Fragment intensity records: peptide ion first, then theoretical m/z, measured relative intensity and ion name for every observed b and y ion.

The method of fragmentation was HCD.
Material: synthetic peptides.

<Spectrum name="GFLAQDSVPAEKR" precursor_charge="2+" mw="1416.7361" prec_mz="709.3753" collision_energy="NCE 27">
<mz_values>175.119 205.097 303.214 318.181 389.218 432.257 451.241 503.294 515.270 517.277 550.788 600.346 607.330 632.304 680.865 699.415 719.336 786.447 818.404 901.474 1029.532 1100.569 1115.537 1213.654</mz_values>
<intensity_values>7 23 15 56 22 3 2 2 16 5 40 100 37 6 4 14 3 39 6 56 48 35 1 4</intensity_values>
<ann>"y1" "b2" "y2" "b3" "b4" "y3" "y8++" "y4" "y9++" "b5" "y10++" "y5" "y11++" "b6" "y12++" "y6" "b7" "y7" "b8" "y8" "y9" "y10" "b11" "y11"</ann>
</Spectrum>

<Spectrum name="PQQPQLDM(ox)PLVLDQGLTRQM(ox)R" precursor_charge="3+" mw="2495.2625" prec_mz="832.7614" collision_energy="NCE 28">
<mz_values>175.119 226.119 354.177 451.230 503.267 579.289 617.322 666.856 692.373 771.925 807.400 845.442 902.956 959.498 1005.526 1023.527 1024.036 1072.054 1136.083 1200.112</mz_values>
<intensity_values>2 68 69 2 14 2 3 2 1 14 2 17 10 8 7 6 3 100 16 1</intensity_values>
<ann>"y1" "b2" "b3" "b4" "y8++" "b5" "y10++" "y11++" "b6" "y13++" "b7" "y14++" "y15++" "y16++" "y8" "y17++" "b18++" "y18++" "y19++" "y20++"</ann>
</Spectrum>

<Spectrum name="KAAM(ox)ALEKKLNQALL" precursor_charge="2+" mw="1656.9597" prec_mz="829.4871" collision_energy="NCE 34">
<mz_values>132.102 200.139 245.186 271.176 418.212 489.249 494.286 550.828 558.325 602.333 607.850 671.879 707.398 729.921 731.376 763.940 799.504 859.471 927.599 987.566 1056.641 1100.650 1169.725 1214.693</mz_values>
<intensity_values>11 33 22 44 16 29 15 16 7 38 29 40 100 13 45 100 22 38 27 25 25 20 20 18</intensity_values>
<ann>"y1" "b2" "y2" "b3" "b4" "b5" "b9++" "b10++" "y5" "b6" "b11++" "b12++" "b13++" "y13++" "b7" "b14++" "y7" "b8" "y8" "b9" "y9" "b10" "y10" "b11"</ann>
</Spectrum>

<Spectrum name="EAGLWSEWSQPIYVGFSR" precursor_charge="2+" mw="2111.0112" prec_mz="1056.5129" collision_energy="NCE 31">
<mz_values>175.119 201.087 258.108 262.151 371.193 409.219 466.241 557.272 565.309 644.304 728.373 773.346 841.457 938.509 959.426 1046.458 1066.568 1153.600 1174.516 1339.679 1468.722 1555.754 1741.833</mz_values>
<intensity_values>5 2 21 8 15 4 50 14 24 7 29 8 3 100 6 3 19 44 2 23 7 13 2</intensity_values>
<ann>"y1" "b2" "b3" "y2" "b4" "y3" "y4" "b5" "y5" "b6" "y6" "b7" "y7" "y8" "b8" "b9" "y9" "y10" "b10" "y11" "y12" "y13" "y14"</ann>
</Spectrum>

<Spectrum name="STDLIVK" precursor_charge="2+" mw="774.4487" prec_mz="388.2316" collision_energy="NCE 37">
<mz_values>147.113 189.087 246.181 304.114 359.265 417.198 472.349 587.376 688.424</mz_values>
<intensity_values>82 28 100 21 22 3 16 18 4</intensity_values>
<ann>"y1" "b2" "y2" "b3" "y3" "b4" "y4" "y5" "y6"</ann>
</Spectrum>

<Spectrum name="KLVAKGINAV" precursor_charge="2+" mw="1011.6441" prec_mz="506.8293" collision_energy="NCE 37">
<mz_values>118.086 189.123 242.186 299.208 303.166 341.255 355.750 412.292 448.290 540.387 597.408 601.367 672.404 710.492 771.472 824.535 884.556 895.572</mz_values>
<intensity_values>58 47 42 37 11 42 11 47 11 21 21 63 68 37 100 16 37 21</intensity_values>
<ann>"y1" "y2" "b2" "b6++" "y3" "b3" "b7++" "b4" "b9++" "b5" "b6" "y6" "y7" "b7" "y8" "b8" "y9" "b9"</ann>
</Spectrum>

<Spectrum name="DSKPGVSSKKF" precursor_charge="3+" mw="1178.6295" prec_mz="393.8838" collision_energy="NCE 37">
<mz_values>166.086 203.066 255.158 294.181 298.674 331.161 348.208 376.719 422.276 425.245 428.214 485.235 489.293 509.308 584.304 596.340 695.409 752.430 849.483</mz_values>
<intensity_values>29 8 10 100 15 8 1 2 24 39 8 26 7 17 4 40 6 22 19</intensity_values>
<ann>"y1" "b2" "y4++" "y2" "y5++" "b3" "y6++" "y7++" "y3" "y8++" "b4" "b5" "y9++" "y4" "b6" "y5" "y6" "y7" "y8"</ann>
</Spectrum>

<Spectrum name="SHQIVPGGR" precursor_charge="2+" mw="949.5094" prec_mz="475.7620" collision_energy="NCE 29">
<mz_values>175.119 225.098 289.162 353.157 360.195 386.215 432.246 466.241 485.283 565.309 598.367 719.383 726.426</mz_values>
<intensity_values>7 100 1 34 10 38 18 15 30 7 48 11 91</intensity_values>
<ann>"y1" "b2" "y3" "b3" "b7++" "y4" "y8++" "b4" "y5" "b5" "y6" "b7" "y7"</ann>
</Spectrum>

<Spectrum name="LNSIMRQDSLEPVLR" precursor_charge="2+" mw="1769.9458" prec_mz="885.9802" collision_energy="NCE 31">
<mz_values>175.119 484.324 813.483 958.477 1287.636</mz_values>
<intensity_values>67 100 100 100 100</intensity_values>
<ann>"y1" "y4" "y7" "b8" "b11"</ann>
</Spectrum>

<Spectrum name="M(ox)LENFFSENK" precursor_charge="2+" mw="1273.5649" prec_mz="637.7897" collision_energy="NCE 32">
<mz_values>147.113 261.127 261.156 477.230 624.299 651.281 771.367 885.410 1014.453 1127.537</mz_values>
<intensity_values>69 78 92 95 81 16 37 74 100 22</intensity_values>
<ann>"y1" "b2" "y2" "y4" "y5" "b5" "y6" "y7" "y8" "y9"</ann>
</Spectrum>

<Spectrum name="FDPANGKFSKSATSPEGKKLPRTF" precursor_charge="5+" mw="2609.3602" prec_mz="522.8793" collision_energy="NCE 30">
<mz_values>166.086 263.103 267.134 381.237 391.564 473.795 520.288 586.843 627.679 630.359 633.372 680.883 689.385 716.401 727.399 751.078 759.917 761.467 867.481</mz_values>
<intensity_values>84 100 16 11 16 37 74 53 16 37 47 32 21 47 79 74 89 32 11</intensity_values>
<ann>"y1" "b2" "y2" "y6++" "y10+++" "y8++" "y4" "y10++" "y17+++" "y11++" "y5" "y12++" "y19+++" "y13++" "y20+++" "y21+++" "y14++" "y6" "y16++"</ann>
</Spectrum>

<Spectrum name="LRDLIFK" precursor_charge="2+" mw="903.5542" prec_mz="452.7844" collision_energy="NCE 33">
<mz_values>147.113 249.655 270.192 294.181 385.219 407.265 498.303 520.349 611.388 635.376 758.456</mz_values>
<intensity_values>52 2 3 36 17 2 53 2 100 3 33</intensity_values>
<ann>"y1" "b4++" "b2" "y2" "b3" "y3" "b4" "y4" "b5" "y5" "b6"</ann>
</Spectrum>

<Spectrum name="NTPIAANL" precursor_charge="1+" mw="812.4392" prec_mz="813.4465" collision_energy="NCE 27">
<mz_values>426.235 497.272 568.309 598.356 682.352</mz_values>
<intensity_values>12 26 16 100 13</intensity_values>
<ann>"b4" "b5" "b6" "y6" "b7"</ann>
</Spectrum>

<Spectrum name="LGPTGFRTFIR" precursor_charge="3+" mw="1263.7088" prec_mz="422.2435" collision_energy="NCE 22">
<mz_values>171.113 448.759 499.283 547.809 576.320</mz_values>
<intensity_values>11 7 11 63 100</intensity_values>
<ann>"b2" "y7++" "y8++" "y9++" "y10++"</ann>
</Spectrum>